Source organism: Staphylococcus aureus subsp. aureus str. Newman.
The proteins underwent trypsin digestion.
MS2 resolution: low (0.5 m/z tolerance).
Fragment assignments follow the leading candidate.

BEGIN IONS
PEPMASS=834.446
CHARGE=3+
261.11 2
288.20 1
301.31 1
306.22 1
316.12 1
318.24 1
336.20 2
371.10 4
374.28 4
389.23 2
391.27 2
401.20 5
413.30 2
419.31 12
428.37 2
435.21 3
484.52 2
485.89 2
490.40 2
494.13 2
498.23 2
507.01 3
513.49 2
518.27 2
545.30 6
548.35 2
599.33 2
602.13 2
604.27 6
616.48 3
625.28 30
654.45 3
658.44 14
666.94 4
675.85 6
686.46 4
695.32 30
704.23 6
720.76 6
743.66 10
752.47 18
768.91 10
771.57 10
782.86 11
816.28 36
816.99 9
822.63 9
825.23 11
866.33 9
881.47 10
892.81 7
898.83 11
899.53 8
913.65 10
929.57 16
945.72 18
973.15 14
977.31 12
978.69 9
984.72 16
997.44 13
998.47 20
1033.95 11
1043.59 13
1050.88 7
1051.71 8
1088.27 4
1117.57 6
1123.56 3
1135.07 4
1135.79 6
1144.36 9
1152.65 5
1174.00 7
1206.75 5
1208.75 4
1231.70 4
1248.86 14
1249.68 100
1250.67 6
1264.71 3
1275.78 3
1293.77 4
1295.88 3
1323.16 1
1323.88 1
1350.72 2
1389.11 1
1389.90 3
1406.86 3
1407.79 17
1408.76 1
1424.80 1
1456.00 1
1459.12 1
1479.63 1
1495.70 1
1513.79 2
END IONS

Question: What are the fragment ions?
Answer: 413.30 (y3-NH3) | 435.21 (b4) | 545.30 (y4) | 548.35 (b10(2+)) | 658.44 (y5) | 695.32 (y12-H2O(2+) or y12-NH3(2+)) | 743.66 (y13-H2O(2+)) | 752.47 (y13(2+)) | 771.57 (y6) | 866.33 (b16(2+)) | 913.65 (b17-H2O(2+)) | 929.57 (y8) | 984.72 (y17(2+)) | 998.47 (b9) | 1033.95 (y18(2+)) | 1043.59 (y9) | 1144.36 (y20(2+)) | 1206.75 (y10) | 1208.75 (b11) | 1293.77 (y11) | 1295.88 (b12) | 1406.86 (y12)

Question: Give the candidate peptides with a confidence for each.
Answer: {"VDGYVTNK[+8.0142]LPLSYNGTIIDQFK[+8.0142]": "99%"}

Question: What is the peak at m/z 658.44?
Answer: The ion observed at m/z 658.44 is y5. It represents the last 5 residues (IDQFK), charge 1+.

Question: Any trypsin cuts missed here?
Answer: There are none.

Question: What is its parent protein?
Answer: Aminopeptidase PepS (pepS, A0A0H3K9D2), residues 266 to 287.

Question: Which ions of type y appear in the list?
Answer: y4, y5, y6, y8, y9, y10, y11, y12, y13, y17, y18 and y20.